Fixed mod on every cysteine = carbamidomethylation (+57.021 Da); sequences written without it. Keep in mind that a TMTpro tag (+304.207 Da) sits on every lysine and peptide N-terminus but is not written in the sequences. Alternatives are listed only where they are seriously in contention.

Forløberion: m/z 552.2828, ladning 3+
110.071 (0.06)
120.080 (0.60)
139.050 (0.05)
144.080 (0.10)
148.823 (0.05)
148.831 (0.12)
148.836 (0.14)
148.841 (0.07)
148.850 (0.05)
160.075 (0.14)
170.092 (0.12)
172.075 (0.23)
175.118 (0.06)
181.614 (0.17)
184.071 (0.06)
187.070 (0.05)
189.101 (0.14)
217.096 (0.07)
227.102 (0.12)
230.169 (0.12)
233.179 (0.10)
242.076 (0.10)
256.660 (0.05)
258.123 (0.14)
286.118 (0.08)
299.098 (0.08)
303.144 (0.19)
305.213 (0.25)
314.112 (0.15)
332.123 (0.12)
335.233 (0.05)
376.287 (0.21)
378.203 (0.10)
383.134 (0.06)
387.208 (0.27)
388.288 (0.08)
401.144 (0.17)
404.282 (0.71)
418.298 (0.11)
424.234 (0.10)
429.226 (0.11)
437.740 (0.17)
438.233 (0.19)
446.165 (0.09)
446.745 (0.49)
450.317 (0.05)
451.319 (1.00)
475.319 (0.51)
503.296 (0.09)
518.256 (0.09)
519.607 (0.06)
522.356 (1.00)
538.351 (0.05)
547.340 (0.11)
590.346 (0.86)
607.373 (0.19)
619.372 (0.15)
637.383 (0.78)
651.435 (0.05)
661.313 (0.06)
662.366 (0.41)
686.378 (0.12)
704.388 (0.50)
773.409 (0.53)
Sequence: VADNS[+79.9663]FDAK
Estimated probability: 0.99
Could also be: none
Molecular formula: C57[13C]14H114N13[15N]4O25P | Monoisotopic mass: 1653.8260 Da | Error: +0.3 ppm | Share of listed intensity explained: 55% | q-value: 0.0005 | Protein's organism: Homo sapiens | Precursor neutral mass: 1653.827 Da | Order not shown by the fragments: S5-F6
What each peak is:
ion	m/z
y1	451.32
y2	522.36
y3	637.38
b1	404.28
b2	475.32
b3	590.35
b4	704.39
y3-H2O	619.37
b4-H2O	686.38
b5-H3PO4	773.41
a1	376.29
int AD	187.07
Imm-F	120.08
tag ion	305.21

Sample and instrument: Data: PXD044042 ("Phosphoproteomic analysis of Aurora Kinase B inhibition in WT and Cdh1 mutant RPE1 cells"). Species sampled: Homo sapiens. Experimental condition: strain: RPE1; material: cells; tmt mix: wild type and Cdh1 mutant, barasertib and untreated. For digestion, trypsin was used. Spectra were acquired by HCD fragmentation; the instrument was Orbitrap Eclipse.